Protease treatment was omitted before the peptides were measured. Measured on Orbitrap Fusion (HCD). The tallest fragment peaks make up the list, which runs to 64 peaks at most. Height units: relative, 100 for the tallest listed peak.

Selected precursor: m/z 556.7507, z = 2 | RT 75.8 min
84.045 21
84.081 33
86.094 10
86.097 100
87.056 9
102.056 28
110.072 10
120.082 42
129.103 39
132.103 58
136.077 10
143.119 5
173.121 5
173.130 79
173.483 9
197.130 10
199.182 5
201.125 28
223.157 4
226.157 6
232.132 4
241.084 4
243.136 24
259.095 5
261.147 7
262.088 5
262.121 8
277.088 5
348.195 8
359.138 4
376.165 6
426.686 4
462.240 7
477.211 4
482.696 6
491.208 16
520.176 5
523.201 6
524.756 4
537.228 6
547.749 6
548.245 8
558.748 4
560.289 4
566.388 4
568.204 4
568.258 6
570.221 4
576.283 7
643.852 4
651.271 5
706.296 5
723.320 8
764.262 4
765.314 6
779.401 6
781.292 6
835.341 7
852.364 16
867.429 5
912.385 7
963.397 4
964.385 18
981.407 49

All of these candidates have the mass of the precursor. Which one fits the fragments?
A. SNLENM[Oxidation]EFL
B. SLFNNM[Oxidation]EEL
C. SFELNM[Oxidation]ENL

SLFNNM[Oxidation]EEL, candidate B.

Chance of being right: 0.99
Annotation: y1 (132.103), y2 (261.147), y4 (537.228), y5 (651.271), y6 (765.314), y7 (912.385), b2 (201.125), b3 (348.195), b4 (462.240), b5 (576.283), b6 (723.320), b7 (852.364), b8 (981.407), y2-H2O (243.136), b6-NH3 (706.296), b7-NH3 (835.341), b8-H2O (963.397), b8-NH3 (964.385), a2 (173.130), precursor-CH4SO++ (524.756), precursor-H2O++ (547.749), precursor-NH3++ (548.245), int. EE-H2O (241.084), int. EE (259.095), int. NM[Oxidation] (262.088), int. FN (262.121), int. M[Oxidation]E (277.088), int. FNN (376.165), int. NM[Oxidation]EE (520.176), int. FNNM[Oxidation] (523.201), Imm-E-H2O (84.045), Imm-L/I (86.097), Imm-N (87.056), Imm-E (102.056), Imm-F (120.082)